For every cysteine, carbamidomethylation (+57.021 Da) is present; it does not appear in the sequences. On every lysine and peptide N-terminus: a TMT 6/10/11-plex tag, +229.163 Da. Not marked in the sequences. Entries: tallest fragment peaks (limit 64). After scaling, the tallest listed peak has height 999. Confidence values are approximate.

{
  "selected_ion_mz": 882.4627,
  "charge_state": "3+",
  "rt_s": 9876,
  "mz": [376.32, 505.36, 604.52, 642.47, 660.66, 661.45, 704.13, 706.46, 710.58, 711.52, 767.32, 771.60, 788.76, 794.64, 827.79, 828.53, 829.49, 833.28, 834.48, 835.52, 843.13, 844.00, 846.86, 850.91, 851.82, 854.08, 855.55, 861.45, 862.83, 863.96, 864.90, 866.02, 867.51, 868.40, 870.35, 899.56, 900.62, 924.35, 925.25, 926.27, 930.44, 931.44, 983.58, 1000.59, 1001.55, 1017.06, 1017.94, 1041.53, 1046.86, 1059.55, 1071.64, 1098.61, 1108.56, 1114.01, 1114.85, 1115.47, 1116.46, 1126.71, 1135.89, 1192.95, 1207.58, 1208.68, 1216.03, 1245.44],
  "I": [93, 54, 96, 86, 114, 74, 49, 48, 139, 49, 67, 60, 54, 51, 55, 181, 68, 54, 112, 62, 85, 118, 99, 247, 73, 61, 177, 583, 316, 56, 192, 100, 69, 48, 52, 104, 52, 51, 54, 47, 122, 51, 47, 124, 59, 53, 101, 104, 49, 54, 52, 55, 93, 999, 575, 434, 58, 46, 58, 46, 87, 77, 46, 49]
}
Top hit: SM[Oxidation]EIQEEDIVLLTAGEHEK
Assignment confidence: very high, 99%
Modifications: oxidation on M2; Intensity explained: 19%; Bond coverage: 10 of 18; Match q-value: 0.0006; Source protein: Aspartate--tRNA ligase, mitochondrial (Dars2, Q8BIP0); Protein positions: 428-446; Precursor neutral mass: 2644.366 Da; Order taken from the database: S1-I4, E6-D8, I9-V10, G15-E16
Fragment assignments: y(1)+ at 376.32, y(2)+ at 505.36, b(8)++ at 604.52, y(3)+ at 642.47, b(4)+ at 706.46, b(10)++ at 710.58, y(5)+ at 828.53, y(5)+ 13C at 829.49, b(5)+ at 834.48, b(5)+ 13C at 835.52, y(6)+ at 899.56, y(7)-NH3+ at 983.58, y(7)+ at 1000.59, y(7)+ 13C at 1001.55, b(8)+ at 1207.58, b(8)+ 13C at 1208.68

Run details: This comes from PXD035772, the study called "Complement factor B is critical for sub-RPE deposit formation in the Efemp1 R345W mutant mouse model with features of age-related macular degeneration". The biological material was derived from Mus musculus. The enzyme used for digestion was trypsin. Mass spectrometer: Orbitrap Fusion Lumos. Fragmentation method: CID. Expect fragment mass errors of up to 0.5 m/z.